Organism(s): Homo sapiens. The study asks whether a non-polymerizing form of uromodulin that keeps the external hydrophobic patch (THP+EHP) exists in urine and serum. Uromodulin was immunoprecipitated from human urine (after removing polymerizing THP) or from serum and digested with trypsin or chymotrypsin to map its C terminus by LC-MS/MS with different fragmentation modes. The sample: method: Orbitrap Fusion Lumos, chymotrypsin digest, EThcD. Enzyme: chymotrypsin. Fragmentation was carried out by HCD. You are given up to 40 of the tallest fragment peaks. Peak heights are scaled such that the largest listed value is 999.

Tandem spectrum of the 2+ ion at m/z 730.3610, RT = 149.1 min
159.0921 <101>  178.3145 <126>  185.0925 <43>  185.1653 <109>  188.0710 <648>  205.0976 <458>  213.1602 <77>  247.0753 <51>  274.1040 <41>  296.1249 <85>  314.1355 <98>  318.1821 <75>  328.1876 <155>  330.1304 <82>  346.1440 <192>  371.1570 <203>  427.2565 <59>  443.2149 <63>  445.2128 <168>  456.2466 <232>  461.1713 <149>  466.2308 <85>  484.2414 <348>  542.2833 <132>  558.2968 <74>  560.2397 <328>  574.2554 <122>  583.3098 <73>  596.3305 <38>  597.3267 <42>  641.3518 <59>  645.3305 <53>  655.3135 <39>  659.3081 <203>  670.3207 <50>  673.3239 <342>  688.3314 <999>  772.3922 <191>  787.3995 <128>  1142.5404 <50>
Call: VIDVDMVPSEGLW
P(correct): 0.99
PTMs: none
Chemical formula: C66H102N14O21S
Intensity explained: 69%
Cleavages seen: 8 of 12
From protein: Beta-1,4-glucuronyltransferase 1 (B4GAT1, O43505)
Location: 225-237
Organism: Homo sapiens
Neutral mass: 1458.707 Da
Fragment matches:
159.0921: imm. W
185.0925: internal PS
185.1653: a2
205.0976: y1
213.1602: b2
247.0753: internal DM
274.1040: internal SEG
296.1249: internal PSE-H2O
314.1355: internal PSE
318.1821: y2
328.1876: b3
330.1304: internal DVD
346.1440: internal VDM
371.1570: internal PSEG
427.2565: b4
443.2149: internal IDVD
445.2128: internal VDMV
461.1713: internal DVDM
484.2414: internal PSEGL
542.2833: b5
645.3305: a6
655.3135: b6-H2O
670.3207: y6-H2O
673.3239: b6
688.3314: y6
772.3922: b7
787.3995: y7
1142.5404: b11